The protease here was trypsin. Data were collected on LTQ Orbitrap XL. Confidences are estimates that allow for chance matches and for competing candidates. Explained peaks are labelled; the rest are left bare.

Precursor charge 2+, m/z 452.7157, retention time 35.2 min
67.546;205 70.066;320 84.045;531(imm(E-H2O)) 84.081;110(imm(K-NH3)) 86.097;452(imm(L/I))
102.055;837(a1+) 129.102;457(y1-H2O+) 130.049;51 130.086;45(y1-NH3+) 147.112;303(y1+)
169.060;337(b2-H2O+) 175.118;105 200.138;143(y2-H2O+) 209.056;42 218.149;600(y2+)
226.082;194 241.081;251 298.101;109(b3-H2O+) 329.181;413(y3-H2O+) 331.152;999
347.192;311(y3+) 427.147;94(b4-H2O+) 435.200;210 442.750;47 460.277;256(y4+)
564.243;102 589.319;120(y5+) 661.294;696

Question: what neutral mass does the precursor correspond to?
903.417 Da. Working: subtract the proton mass 1.00728 from the m/z, then multiply by 2.

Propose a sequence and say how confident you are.
1. EGEEIEAK (prob. 99%)

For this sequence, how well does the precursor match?
theoretical_mz=452.7165; error=-1.9 ppm.

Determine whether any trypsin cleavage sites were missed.
None present.